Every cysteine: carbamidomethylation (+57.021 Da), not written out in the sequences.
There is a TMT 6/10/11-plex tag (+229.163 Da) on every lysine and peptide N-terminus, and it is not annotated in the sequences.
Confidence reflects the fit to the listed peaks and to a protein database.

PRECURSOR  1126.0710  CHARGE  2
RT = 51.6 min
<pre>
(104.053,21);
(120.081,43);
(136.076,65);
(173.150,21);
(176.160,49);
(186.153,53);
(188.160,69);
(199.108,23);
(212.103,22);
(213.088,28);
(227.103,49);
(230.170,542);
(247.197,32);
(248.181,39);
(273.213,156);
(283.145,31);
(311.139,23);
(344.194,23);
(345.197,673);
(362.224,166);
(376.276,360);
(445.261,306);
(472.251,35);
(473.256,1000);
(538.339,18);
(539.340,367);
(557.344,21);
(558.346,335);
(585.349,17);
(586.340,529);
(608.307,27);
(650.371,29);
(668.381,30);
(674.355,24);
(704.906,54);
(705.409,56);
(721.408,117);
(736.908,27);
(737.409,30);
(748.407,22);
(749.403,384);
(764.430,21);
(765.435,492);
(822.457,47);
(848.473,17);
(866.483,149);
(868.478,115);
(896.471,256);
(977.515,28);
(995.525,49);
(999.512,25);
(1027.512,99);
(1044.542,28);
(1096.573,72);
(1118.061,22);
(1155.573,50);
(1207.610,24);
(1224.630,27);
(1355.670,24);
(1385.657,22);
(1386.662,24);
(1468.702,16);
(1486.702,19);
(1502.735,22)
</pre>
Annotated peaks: 376.28 y1+; 539.34 y2+; 668.38 y3+; 765.44 y4+; 866.48 y5+; 995.53 y6+; 1096.57 y7+; 1224.63 y8+; 1355.67 y9+; 1502.74 y10+; 345.20 b1+; 473.26 b2+; 586.34 b3+; 749.40 b4+; 896.47 b5+; 1027.51 b6+; 1155.57 b7+; 1385.66 b9+; 1486.70 b10+; 650.37 y3-H2O+; 748.41 y4-NH3+; 848.47 y5-H2O+; 977.52 y6-H2O+; 1207.61 y8-NH3+; 1468.70 b10-H2O+; 445.26 a2+; 558.35 a3+; 721.41 a4+; 868.48 a5+; 999.51 a6+; 199.11 internal TP; 227.10 internal PE; 283.15 internal YF-CO; 311.14 internal YF; 104.05 imm. M; 120.08 imm. F; 136.08 imm. Y; 230.17 cleaved tag; 1386.66 b9+ isotope
First choice: DQIYFMQTETPEYK
Assignment confidence: almost certain, 99%
Competing matches: -
PTMs: only the fixed ones; Formula: C97[13C]8H157N19[15N]2O31S; Calculated mass: 2250.1284 Da; Mass error: -0.4 ppm; Intensity explained: 86%; Cleavages seen: 13 of 13; Neutral mass: 2250.127 Da

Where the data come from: Taxonomy: Mus musculus. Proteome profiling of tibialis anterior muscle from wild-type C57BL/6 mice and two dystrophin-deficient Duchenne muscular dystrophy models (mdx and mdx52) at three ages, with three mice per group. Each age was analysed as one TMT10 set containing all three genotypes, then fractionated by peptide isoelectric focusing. Sample details: strain: C57BL/6 background; material: tibialis anterior muscle; health: mixed: healthy and Duchenne muscular dystrophy models; time: 16 weeks of age; multiplexed genotypes: wild type, mdx, mdx52 (3 mice each); fraction: IEF fraction 24. Digestion of the proteins employed trypsin. Spectra were recorded on Q Exactive using HCD fragmentation.